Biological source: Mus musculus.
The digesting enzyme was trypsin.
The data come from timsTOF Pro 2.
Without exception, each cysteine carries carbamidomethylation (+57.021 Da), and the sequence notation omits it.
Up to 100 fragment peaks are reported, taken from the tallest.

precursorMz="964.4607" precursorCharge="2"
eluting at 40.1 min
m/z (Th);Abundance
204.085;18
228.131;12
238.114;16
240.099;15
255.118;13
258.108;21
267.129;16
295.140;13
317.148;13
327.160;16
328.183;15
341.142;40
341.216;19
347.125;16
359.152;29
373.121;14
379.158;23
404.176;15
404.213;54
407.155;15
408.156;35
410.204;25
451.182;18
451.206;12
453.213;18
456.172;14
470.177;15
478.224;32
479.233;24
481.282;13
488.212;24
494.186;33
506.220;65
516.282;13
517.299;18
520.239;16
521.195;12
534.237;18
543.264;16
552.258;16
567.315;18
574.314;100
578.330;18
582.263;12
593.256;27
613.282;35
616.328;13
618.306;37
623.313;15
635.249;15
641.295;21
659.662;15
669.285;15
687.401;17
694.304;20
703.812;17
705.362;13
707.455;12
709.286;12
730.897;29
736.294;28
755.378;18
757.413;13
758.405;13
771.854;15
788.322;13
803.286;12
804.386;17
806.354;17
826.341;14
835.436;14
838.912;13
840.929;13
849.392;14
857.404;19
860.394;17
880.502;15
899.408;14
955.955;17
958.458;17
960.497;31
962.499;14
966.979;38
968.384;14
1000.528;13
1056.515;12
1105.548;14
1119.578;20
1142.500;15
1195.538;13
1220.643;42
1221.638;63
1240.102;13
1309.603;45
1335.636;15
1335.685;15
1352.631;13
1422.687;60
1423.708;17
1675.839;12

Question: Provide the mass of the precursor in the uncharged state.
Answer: From (m/z − 1.00728) × 2 we get 1926.907 Da.

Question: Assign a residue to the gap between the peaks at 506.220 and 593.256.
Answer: For a gap of 87.036, the match is serine (S), with residue mass 87.032.

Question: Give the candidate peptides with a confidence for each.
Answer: DVSGFSDPYCLLGIEQK
Match probability: 99%
Other contenders: none

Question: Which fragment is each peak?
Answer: 341.142 (b(4)-H2O) | 359.152 (b(4)) | 379.158 (internal SGFS) | 404.213 (y(3)) | 407.155 (internal GFSD) | 488.212 (b(5)-H2O) | 506.220 (b(5)) | 517.299 (y(4)) | 534.237 (internal PYCL) | 574.314 (y(5)) | 593.256 (b(6)) | 687.401 (y(6)) | 857.404 (y(15)(2+)) | 955.955 (parent-NH3(2+)) | 968.384 (b(9)) | 1220.643 (y(10)) | 1221.638 (y(10)+i) | 1335.685 (y(11)) | 1422.687 (y(12))

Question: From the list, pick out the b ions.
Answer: b4, b5, b6 and b9.

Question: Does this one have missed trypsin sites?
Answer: None present.

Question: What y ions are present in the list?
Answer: y3, y4, y5, y6, y10, y11, y12 and y15.

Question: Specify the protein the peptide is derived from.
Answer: Protein unc-13 homolog D (Unc13d, B2RUP2), residues 126 to 142.